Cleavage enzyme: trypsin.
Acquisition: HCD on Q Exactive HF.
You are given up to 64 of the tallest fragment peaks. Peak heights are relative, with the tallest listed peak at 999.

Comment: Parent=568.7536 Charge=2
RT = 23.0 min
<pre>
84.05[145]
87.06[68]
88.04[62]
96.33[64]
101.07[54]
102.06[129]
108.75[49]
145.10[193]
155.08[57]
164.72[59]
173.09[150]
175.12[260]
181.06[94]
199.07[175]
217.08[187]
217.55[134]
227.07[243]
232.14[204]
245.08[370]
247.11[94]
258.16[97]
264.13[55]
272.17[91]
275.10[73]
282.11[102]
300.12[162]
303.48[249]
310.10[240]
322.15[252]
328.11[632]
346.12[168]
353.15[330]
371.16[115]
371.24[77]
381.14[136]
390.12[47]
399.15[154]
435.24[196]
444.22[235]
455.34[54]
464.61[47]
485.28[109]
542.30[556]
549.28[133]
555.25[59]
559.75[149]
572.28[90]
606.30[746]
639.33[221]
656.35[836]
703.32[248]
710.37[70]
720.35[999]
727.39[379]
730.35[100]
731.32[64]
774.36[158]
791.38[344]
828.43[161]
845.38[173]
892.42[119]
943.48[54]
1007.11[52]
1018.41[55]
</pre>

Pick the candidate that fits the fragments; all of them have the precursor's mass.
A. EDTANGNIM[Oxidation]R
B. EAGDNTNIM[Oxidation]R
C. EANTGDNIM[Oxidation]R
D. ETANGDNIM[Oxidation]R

A fits best.

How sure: 0.99
Assignments:
| m/z | ion |
|---|---|
| 720.35 | y6 |
| 656.35 | y6-CH4SO |
| 606.30 | y5 |
| 328.11 | b3-H2O |
| 542.30 | y5-CH4SO |
| 727.39 | y7-CH4SO |
| 245.08 | b2 |
| 791.38 | y7 |
| 175.12 | y1 |
| 322.15 | y2 |
| 703.32 | y6-NH3 |
| 227.07 | b2-H2O |
| 435.24 | y3 |
| 145.10 | int(TA-CO) |
| 217.08 | a2 |
| 346.12 | b3 |
| 828.43 | y8-CH4SO |
| 774.36 | y7-NH3 |
| 399.15 | b4-H2O |
| 173.09 | int(TA) |
| 559.75 | p-H2O²⁺ |
| 84.05 | imm(E-H2O) |
| 549.28 | y4 |
| 102.06 | a1 |
| 892.42 | y8 |
| 485.28 | y4-CH4SO |
| 258.16 | y2-CH4SO |
| 87.06 | imm(N) |
| 88.04 | imm(D) |
| 155.08 | int(TA-H2O) |